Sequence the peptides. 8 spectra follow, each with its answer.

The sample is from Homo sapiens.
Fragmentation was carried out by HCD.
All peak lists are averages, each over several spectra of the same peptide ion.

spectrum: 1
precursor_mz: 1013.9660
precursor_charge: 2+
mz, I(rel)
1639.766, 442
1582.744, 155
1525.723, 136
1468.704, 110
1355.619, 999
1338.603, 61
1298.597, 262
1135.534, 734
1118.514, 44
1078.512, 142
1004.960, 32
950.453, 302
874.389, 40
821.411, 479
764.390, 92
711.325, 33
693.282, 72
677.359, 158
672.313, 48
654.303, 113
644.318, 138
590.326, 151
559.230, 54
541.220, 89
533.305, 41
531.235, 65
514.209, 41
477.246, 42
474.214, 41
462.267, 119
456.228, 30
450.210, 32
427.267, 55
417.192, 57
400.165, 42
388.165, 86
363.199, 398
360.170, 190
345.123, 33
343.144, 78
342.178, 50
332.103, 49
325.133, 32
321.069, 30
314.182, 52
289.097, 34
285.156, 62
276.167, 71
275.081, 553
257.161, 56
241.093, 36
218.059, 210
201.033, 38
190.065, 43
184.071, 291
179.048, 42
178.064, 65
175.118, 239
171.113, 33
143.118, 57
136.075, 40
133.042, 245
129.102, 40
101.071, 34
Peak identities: 175.118 (y1), 276.167 (y2), 363.199 (y3), 462.267 (y4), 533.305 (y5), 590.326 (y6), 677.359 (y7), 764.390 (y8), 821.411 (y9), 950.453 (y10), 1078.512 (y11), 1135.534 (y12), 1298.597 (y13), 1355.619 (y14), 1468.704 (y15), 1525.723 (y16), 1582.744 (y17), 1639.766 (y18), 218.059 (b2), 275.081 (b3), 388.165 (b4), 559.230 (b7), 672.313 (b8), 1118.514 (y12-NH3), 1338.603 (y14-NH3), 541.220 (b7-H2O), 654.303 (b8-H2O), 711.325 (b9-H2O), 874.389 (b10-H2O), 190.065 (a2), 360.170 (a4), 531.235 (a7), 644.318 (a8), 1004.960 (prec-H2O 2+), 143.118 (internal-GI-CO), 171.113 (internal-GI), 285.156 (internal-GIGG), 101.071 (imm(Q)), 133.042 (imm(C(cam))), 136.075 (imm(Y))
Candidate peptides:
1) GC(cam)GIGGGIGYGQEGSSGAVSTR, 99%

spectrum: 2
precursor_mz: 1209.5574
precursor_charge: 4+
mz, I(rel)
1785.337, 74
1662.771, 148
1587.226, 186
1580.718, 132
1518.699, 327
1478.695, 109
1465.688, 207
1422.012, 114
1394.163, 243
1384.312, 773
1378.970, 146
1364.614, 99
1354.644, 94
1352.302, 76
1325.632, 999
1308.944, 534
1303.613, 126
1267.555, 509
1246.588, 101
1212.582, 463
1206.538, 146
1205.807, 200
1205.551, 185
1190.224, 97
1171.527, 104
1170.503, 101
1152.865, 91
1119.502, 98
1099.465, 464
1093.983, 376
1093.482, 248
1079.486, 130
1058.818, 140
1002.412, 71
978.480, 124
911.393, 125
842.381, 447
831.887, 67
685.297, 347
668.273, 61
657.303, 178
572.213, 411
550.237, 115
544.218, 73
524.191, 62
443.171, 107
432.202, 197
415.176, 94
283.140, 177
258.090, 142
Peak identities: 432.202 (y3), 842.381 (y7), 1002.412 (y8), 1099.465 (y9), 550.237 (y9 2+), 1170.503 (y10), 1267.555 (y11), 1212.582 (y21 2+), 1325.632 (y23 2+), 1394.163 (y24 2+), 1587.226 (y27 2+), 1308.944 (y33 3+), 1384.312 (y35 3+), 1422.012 (y36 3+), 283.140 (b3), 443.171 (b4), 572.213 (b5), 685.297 (b6), 911.393 (b8), 1662.771 (b14), 831.887 (b14 2+), 1093.482 (b18 2+), 1206.538 (b20 2+), 1190.224 (b30 3+), 415.176 (y3-NH3), 544.218 (y4-NH3), 668.273 (b6-NH3), 657.303 (a6), 258.090 (internal-PC(cam)), 524.191 (internal-PC(cam)EH), 1093.983 (b18 2+ iso1)
Candidate peptides:
1) PGQC(cam)EIPEPRPC(cam)LQPC(cam)EHPEPC(cam)PRPEPIPLPAPC(cam)PSPEPC(cam)R, 90%

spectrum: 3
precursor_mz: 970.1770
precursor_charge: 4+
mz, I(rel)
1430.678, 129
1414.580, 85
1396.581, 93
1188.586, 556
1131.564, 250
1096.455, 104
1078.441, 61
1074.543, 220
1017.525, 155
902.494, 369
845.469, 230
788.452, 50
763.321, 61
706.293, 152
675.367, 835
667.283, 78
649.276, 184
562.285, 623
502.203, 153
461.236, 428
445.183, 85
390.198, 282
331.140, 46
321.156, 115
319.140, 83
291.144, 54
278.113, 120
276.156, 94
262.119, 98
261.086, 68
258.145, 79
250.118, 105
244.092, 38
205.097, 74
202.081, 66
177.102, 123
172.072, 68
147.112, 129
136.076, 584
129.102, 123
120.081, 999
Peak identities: 147.112 (y1), 276.156 (y2), 390.198 (y3), 461.236 (y4), 562.285 (y5), 675.367 (y6), 788.452 (y7), 845.469 (y8), 902.494 (y9), 1017.525 (y10), 1074.543 (y11), 1131.564 (y12), 1188.586 (y13), 1430.678 (y17), 202.081 (b3), 667.283 (b8), 1096.455 (b15), 1414.580 (b19), 129.102 (y1-H2O), 258.145 (y2-H2O), 331.140 (b4-H2O), 445.183 (b6-H2O), 502.203 (b7-H2O), 649.276 (b8-H2O), 706.293 (b9-H2O), 763.321 (b10-H2O), 1078.441 (b15-H2O), 1396.581 (b19-H2O), 172.072 (internal-GGG), 177.102 (internal-GF-CO), 205.097 (internal-GF), 244.092 (internal-NE), 262.119 (internal-GGF), 278.113 (internal-GGY), 319.140 (internal-GGFG), 120.081 (imm(F)), 136.076 (imm(Y))
Candidate peptides:
1) SGGFGGGFGGGSGGGFGGGYGSGFGGFGGFGGGAGGGDGGILTANEK, 90%

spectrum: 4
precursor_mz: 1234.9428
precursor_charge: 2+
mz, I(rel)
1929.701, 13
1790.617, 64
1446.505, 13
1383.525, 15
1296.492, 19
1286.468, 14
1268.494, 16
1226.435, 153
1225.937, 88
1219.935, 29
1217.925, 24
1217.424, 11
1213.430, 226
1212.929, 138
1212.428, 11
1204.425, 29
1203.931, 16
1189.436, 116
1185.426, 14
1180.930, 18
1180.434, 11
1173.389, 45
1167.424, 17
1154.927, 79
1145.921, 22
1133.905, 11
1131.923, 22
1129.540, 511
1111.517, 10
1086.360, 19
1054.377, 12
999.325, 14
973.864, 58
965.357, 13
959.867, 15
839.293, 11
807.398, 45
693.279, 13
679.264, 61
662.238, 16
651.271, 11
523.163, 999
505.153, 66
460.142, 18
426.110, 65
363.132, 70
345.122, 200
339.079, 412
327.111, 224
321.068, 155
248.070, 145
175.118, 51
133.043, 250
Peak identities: 339.079 (y2), 426.110 (y3), 839.293 (y6), 999.325 (y7), 1086.360 (y8), 1173.389 (y9), 1286.468 (y10), 1446.505 (y11), 363.132 (b3), 523.163 (b4), 679.264 (b5), 1296.492 (b10), 1383.525 (b11), 1790.617 (b14), 973.864 (b15 2+), 1145.921 (b18 2+), 321.068 (y2-H2O), 345.122 (b3-H2O), 505.153 (b4-H2O), 662.238 (b5-NH3), 1929.701 (b15-NH3), 965.357 (b15-NH3 2+), 651.271 (a5), 1268.494 (a10), 1225.937 (prec-H2O 2+), 1226.435 (prec-NH3 2+), 248.070 (internal-SC(cam)), 133.043 (imm(C(cam)))
Candidate peptides:
1) TTC(cam)C(cam)RPSC(cam)C(cam)ISSC(cam)C(cam)RPSC(cam)C(cam), 99%

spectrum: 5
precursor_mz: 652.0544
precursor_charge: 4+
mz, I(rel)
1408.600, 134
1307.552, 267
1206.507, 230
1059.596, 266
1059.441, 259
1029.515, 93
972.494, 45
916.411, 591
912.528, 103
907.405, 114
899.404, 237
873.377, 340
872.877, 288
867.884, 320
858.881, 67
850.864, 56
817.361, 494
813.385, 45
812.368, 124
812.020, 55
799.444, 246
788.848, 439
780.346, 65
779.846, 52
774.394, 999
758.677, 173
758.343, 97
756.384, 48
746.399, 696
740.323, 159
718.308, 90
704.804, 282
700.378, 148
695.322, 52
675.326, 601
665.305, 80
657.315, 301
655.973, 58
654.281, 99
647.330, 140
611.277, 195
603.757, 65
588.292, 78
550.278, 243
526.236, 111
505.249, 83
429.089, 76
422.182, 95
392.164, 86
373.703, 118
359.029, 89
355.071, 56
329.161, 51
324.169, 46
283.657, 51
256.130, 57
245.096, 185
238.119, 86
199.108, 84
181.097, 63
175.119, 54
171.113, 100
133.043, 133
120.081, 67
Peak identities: 175.119 (y1), 422.182 (y3), 550.278 (y4), 665.305 (y5), 812.368 (y6), 899.404 (y7), 1059.441 (y8), 1206.507 (y9), 603.757 (y9 2+), 1307.552 (y10), 654.281 (y10 2+), 1408.600 (y11), 704.804 (y11 2+), 740.323 (y12 2+), 788.848 (y13 2+), 526.236 (y13 3+), 817.361 (y14 2+), 867.884 (y15 2+), 916.411 (y16 2+), 611.277 (y16 3+), 588.292 (b5), 675.326 (b6), 774.394 (b7), 972.494 (b9), 1029.515 (b10), 779.846 (y13-H2O 2+), 858.881 (y15-H2O 2+), 907.405 (y16-H2O 2+), 657.315 (b6-H2O), 329.161 (b6-H2O 2+), 756.384 (b7-H2O), 647.330 (a6), 746.399 (a7), 171.113 (internal-PT-CO), 181.097 (internal-PT-H2O), 199.108 (internal-PT), 238.119 (internal-PTG-H2O), 256.130 (internal-PTG), 120.081 (imm(F)), 133.043 (imm(C(cam))), 780.346 (y13-H2O 2+ iso1), 813.385 (y6 iso1)
Candidate peptides:
1) ALRSC(cam)SVPTGPATTFC(cam)SFDKSC(cam)R, 99%

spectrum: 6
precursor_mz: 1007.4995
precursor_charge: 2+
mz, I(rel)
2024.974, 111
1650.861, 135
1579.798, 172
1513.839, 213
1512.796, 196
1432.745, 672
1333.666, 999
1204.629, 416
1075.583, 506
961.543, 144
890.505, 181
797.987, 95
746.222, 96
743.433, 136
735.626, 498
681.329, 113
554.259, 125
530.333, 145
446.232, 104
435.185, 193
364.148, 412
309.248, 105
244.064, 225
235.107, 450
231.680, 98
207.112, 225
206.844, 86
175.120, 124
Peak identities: 175.120 (y1), 530.333 (y4), 743.433 (y6), 890.505 (y7), 961.543 (y8), 1075.583 (y9), 1204.629 (y10), 1333.666 (y11), 1432.745 (y12), 1579.798 (y13), 1650.861 (y14), 235.107 (b2), 364.148 (b3), 435.185 (b4), 681.329 (b6), 207.112 (a2)
Candidate peptides:
1) AYEAFVEENAFNVEILR, 99%

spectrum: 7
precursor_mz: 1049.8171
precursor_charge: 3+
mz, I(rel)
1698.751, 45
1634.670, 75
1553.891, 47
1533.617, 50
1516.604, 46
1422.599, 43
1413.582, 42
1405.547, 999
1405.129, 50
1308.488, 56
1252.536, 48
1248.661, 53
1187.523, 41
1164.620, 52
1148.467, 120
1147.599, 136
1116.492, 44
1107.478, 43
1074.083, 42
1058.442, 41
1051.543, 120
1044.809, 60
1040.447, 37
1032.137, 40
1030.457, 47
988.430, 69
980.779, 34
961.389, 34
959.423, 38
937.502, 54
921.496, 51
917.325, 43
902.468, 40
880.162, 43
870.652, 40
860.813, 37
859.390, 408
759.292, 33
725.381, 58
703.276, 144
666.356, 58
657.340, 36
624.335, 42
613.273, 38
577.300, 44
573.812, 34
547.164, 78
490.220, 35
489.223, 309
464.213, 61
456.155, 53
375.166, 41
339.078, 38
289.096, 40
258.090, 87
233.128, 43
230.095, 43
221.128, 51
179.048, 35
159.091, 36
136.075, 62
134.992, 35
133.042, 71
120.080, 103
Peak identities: 179.048 (y1), 489.223 (y4), 859.390 (y7), 988.430 (y8), 1148.467 (y9), 1308.488 (y10), 1405.547 (y11), 703.276 (y11 2+), 1533.617 (y12), 1634.670 (y13), 937.502 (b9), 1051.543 (b10), 1164.620 (b11), 1040.447 (y17-NH3 2+), 464.213 (b5-NH3), 577.300 (b6-NH3), 1147.599 (b11-NH3), 1248.661 (b12-NH3), 230.095 (internal-PC(cam)-CO), 258.090 (internal-PC(cam)), 547.164 (internal-PC(cam)C(cam)E), 624.335 (internal-PC(cam)LPR), 120.080 (imm(F)), 133.042 (imm(C(cam))), 490.220 (y4 iso1)
Candidate peptides:
1) QPTPGLETLNLTTFTQPC(cam)C(cam)EPC(cam)LPRGC(cam), 90%

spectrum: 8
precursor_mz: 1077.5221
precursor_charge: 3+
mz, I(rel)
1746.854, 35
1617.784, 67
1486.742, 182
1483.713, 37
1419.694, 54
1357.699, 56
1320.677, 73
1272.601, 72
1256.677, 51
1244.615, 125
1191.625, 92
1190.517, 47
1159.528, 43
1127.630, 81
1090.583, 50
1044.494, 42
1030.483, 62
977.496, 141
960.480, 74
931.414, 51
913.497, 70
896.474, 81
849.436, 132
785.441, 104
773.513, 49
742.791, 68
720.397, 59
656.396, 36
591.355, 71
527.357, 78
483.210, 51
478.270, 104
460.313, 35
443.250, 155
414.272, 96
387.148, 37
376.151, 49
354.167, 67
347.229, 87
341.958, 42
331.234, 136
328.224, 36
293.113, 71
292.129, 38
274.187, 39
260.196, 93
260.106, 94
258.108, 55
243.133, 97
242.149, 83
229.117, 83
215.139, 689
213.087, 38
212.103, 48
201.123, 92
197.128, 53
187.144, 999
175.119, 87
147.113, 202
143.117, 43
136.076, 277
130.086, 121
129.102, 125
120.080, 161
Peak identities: 147.113 (y1), 260.196 (y2), 331.234 (y3), 478.270 (y4), 591.355 (y5), 720.397 (y6), 849.436 (y7), 977.496 (y8), 1090.583 (y9), 1191.625 (y10), 1320.677 (y11), 1483.713 (y12), 1044.494 (y26 3+), 129.102 (y1-H2O), 130.086 (y1-NH3), 414.272 (y4-CH4SO), 527.357 (y5-CH4SO), 656.396 (y6-CH4SO), 785.441 (y7-CH4SO), 913.497 (y8-CH4SO), 960.480 (y8-NH3), 1127.630 (y10-CH4SO), 1256.677 (y11-CH4SO), 387.148 (internal-QEE), 136.076 (imm(Y))
Candidate peptides:
1) VLDNLTMEKSDLEMQYETLQEELM(ox)ALK, 90%